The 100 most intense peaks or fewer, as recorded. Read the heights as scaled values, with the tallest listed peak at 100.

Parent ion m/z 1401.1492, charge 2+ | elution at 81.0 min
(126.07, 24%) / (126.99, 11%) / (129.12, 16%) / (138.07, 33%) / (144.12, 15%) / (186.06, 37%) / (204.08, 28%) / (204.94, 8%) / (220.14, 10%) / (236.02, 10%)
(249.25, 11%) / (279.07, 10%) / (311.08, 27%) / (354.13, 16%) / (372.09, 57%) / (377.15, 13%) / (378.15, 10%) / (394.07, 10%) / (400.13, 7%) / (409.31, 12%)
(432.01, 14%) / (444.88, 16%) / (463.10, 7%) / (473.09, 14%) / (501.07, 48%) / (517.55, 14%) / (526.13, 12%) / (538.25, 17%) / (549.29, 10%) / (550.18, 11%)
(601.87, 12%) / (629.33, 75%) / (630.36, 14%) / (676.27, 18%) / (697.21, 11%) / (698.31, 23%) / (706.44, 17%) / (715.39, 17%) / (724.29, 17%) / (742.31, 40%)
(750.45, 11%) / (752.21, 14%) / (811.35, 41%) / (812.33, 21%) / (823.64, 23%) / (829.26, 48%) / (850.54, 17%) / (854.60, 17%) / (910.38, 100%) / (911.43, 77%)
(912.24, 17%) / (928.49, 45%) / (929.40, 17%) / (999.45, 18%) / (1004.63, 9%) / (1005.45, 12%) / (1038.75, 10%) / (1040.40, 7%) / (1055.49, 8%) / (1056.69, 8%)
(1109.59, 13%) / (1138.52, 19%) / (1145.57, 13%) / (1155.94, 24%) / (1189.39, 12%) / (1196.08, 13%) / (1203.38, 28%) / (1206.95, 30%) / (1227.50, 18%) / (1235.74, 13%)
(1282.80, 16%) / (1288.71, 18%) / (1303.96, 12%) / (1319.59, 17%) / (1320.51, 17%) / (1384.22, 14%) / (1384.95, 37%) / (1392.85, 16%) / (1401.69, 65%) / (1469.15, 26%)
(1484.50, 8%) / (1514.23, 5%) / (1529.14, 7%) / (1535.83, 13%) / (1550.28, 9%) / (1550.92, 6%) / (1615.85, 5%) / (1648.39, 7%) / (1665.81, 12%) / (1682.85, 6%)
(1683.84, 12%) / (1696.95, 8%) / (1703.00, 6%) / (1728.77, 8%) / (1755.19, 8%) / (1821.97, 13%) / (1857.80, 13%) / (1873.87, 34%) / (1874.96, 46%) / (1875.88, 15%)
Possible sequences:
- AYHEQLSVPEITNACFEYSNQMVK (90%)
Formula: C123H185N31O40S2
Theoretical neutral mass: 2800.2837 Da
Precursor error: +0.1 ppm
Bonds covered: 10 of 23
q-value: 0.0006
Assigned peaks:
| m/z | ion |
|---|---|
| 129.12 | y1-18 |
| 354.13 | b3-18 |
| 372.09 | b3 |
| 377.15 | y3 |
| 473.09 | a4 |
| 501.07 | b4 |
| 629.33 | b5 |
| 630.36 | b5 13C |
| 706.44 | y6 |
| 724.29 | b6-18 |
| 742.31 | b6 |
| 811.35 | b7-18 |
| 829.26 | b7 |
| 910.38 | b8-18 |
| 928.49 | b8 |
| 929.40 | b8 13C |
| 1145.57 | y9 |
| 1319.59 | y11 |
| 1320.51 | y11 13C |
| 1535.83 | b14-18 |
| 1873.87 | y16 |
| 1874.96 | y16 13C |

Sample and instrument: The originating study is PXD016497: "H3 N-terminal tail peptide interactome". Organism(s): Xenopus laevis. Experimental condition: material: egg extract; extract: biotinylated H3.3 N-terminal tail peptide pull-down, streptavidin beads. Digestion enzyme: trypsin. MS instrument: Orbitrap Fusion | fragmentation: HCD. Fragment tolerance: 0.5 m/z.